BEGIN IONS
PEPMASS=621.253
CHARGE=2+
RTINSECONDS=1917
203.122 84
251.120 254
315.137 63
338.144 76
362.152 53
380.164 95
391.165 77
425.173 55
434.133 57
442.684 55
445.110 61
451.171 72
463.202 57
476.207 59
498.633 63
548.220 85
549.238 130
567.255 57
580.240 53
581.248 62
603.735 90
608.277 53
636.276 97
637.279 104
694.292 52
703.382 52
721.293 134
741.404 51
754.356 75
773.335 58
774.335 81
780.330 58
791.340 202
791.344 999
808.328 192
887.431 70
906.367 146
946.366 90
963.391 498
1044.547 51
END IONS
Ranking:
#1 FMGDPNAEHSH [very high, 99%]
Modified residues: none
Theoretical neutral mass: 1240.4931 Da
From protein: Cytochrome c oxidase subunit 4, mitochondrial (cox4, P79010)
Protein positions: 154-164
Neutral mass: 1240.491 Da
Order not shown by the fragments: F1-M2, A7-E8, H9-H11
Annotation: a2 at 251.120 | int. AEH at 338.144 | y3-H2O at 362.152 | y3 at 380.164 | b4 at 451.171 | b5 at 548.220 | int. PNAEH at 549.238 | y5 at 580.240 | int. PNAEHS at 636.276 | y6 at 694.292 | y7-H2O at 773.335 | y7 at 791.344 | y8 at 906.367 | y9-NH3 at 946.366 | y9 at 963.391

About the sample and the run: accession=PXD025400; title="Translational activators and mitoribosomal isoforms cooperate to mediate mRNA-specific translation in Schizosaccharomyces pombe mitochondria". The analysed material came from Schizosaccharomyces pombe 927. The study identifies translational activators (Cbp7, Cbp8) and partners controlling Cytb and Cox1 synthesis in fission yeast mitochondria. cMyc-tagged Cbp7, Mrh5 and Ppr4 were immunoprecipitated from mitochondrial extracts, with an untagged wild type as control, and co-purifying proteins were identified by LC-MS/MS. The protein sample was treated with trypsin for digestion. Recorded on timsTOF Pro.